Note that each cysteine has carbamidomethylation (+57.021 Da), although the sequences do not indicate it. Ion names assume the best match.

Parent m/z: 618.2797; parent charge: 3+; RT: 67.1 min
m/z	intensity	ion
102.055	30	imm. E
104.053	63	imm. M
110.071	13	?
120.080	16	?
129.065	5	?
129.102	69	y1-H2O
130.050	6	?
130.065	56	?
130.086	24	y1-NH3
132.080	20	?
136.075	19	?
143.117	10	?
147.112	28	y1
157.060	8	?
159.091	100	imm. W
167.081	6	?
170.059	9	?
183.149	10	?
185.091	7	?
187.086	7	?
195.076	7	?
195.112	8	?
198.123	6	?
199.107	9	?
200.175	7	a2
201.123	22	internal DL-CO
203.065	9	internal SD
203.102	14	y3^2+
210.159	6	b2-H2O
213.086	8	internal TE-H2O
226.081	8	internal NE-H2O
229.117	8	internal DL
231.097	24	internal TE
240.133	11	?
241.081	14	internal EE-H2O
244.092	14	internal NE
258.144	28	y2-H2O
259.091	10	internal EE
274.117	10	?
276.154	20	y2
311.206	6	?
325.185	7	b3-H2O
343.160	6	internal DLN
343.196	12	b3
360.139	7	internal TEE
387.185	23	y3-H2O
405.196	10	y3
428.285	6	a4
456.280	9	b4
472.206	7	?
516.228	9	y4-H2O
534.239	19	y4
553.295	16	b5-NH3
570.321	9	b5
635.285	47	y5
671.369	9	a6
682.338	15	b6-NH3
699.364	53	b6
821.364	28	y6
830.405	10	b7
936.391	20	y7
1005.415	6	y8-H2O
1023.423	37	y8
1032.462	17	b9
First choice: KVDLNEMSDWTEEEK (near certain)
Modified residues: none; Chemical formula: C78H121N19O31S; Calculated mass: 1851.8197 Da; Bond coverage: 12 of 14; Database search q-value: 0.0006; Peptide ends: one end was not made by the enzyme

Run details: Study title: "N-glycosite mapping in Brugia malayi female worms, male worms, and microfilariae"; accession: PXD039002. Biological source: Brugia malayi. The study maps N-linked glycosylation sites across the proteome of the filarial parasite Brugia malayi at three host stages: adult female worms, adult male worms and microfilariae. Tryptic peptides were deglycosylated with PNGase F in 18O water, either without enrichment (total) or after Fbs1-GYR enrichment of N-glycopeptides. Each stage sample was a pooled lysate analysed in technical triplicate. The sample: material: microfilariae; time: microfilariae; treatment: PNGase F deglycosylation in 18O water; extract: total tryptic peptides (no enrichment). The digestion used trypsin. Instrument: Q Exactive (fragmentation by HCD).